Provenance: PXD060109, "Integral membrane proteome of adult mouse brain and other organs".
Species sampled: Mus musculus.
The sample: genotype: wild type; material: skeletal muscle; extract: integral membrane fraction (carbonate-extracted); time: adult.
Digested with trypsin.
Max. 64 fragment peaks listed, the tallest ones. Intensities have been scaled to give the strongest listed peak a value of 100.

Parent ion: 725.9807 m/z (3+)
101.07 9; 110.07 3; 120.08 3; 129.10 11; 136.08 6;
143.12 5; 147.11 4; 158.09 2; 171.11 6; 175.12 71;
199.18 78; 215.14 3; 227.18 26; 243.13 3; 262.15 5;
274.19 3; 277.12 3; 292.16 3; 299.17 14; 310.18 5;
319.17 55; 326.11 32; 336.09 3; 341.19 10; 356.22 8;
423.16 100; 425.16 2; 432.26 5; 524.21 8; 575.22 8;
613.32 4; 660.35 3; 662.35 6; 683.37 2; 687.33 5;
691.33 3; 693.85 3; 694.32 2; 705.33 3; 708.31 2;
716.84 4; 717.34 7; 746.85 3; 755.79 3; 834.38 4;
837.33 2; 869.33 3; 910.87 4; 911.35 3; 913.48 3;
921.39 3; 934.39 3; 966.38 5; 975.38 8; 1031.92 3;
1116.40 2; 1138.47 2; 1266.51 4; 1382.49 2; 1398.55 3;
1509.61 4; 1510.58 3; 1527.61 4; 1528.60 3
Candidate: LIEFYKHESC[Carbamidomethyl]GQC[Carbamidomethyl]TPC[Trioxidation]R
Certainty: 90%
Mods: carbamidomethylation on C10, carbamidomethylation on C13 and trioxidation on C16; Molecular formula: C90H138N26O31S3; Calculated mass: 2174.9183 Da; Precursor mass error: +0.9 ppm; Share of listed intensity explained: 65%; Bond coverage: 12 of 16; From protein: NADH dehydrogenase [ubiquinone] flavoprotein 1, mitochondrial (Ndufv1, Q91YT0); Location: 370-386; Neutral mass: 2174.920 Da
Peaks accounted for:
175.12  y1
326.11  y2
423.16  y3
524.21  y4
1116.40  y9
1382.49  y11
1510.58  y12
837.33  y13^2+
910.87  y14^2+
975.38  y15^2+
1031.92  y16^2+
227.18  b2
356.22  b3
746.85  b12^2+
158.09  y1-NH3
966.38  y15-H2O^2+
913.48  b7-H2O
199.18  a2
215.14  internal IE-CO
243.13  internal IE
277.12  internal EF
292.16  internal YK
101.07  immonium Q
110.07  immonium H
120.08  immonium F
136.08  immonium Y